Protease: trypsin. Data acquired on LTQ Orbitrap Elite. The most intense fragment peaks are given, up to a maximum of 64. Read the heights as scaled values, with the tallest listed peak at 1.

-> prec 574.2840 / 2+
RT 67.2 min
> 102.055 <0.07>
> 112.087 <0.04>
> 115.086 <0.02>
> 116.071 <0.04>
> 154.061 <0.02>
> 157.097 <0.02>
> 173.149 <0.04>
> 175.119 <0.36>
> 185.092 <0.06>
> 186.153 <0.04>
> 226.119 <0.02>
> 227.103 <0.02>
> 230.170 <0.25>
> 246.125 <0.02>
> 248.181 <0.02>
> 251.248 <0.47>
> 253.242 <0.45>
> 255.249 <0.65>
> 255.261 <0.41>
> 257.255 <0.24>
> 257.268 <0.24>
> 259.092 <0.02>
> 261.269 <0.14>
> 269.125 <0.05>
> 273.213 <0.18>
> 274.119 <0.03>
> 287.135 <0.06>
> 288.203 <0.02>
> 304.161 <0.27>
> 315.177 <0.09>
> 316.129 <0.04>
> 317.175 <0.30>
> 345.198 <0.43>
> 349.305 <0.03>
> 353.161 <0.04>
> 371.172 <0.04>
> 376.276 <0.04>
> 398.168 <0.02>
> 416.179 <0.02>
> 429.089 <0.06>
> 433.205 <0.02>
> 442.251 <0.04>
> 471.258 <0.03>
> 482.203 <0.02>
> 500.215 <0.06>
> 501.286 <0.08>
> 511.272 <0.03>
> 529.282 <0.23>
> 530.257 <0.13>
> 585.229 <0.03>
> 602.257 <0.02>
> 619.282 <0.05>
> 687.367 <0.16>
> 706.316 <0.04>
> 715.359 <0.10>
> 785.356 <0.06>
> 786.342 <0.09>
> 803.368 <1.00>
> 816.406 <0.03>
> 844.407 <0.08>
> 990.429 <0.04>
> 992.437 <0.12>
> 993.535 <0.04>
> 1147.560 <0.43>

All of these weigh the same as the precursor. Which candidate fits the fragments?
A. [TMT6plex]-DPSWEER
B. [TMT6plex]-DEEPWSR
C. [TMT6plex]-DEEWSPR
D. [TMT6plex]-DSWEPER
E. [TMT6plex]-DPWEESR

The answer is A, [TMT6plex]-DPSWEER. Matched fragment ions of the b and y series: 11 for A, 3 for B, 3 for C, 6 for D and 5 for E.

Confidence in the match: confident, 99%
Fragment ions:
* 102.055 = immonium E
* 112.087 = immonium R-NH3
* 175.119 = y1
* 230.170 = intact tag
* 287.135 = y2-NH3
* 304.161 = y2
* 345.198 = b1
* 353.161 = int(PSW-H2O)
* 371.172 = int(PSW)
* 416.179 = y3-NH3
* 433.205 = y3
* 442.251 = b2
* 500.215 = int(PSWE)
* 501.286 = a3
* 511.272 = b3-H2O
* 529.282 = b3
* 602.257 = y4-NH3
* 619.282 = y4
* 687.367 = a4
* 706.316 = y5
* 715.359 = b4
* 785.356 = y6-H2O
* 786.342 = y6-NH3
* 803.368 = y6
* 816.406 = a5
* 844.407 = b5
* 1147.560 = precursor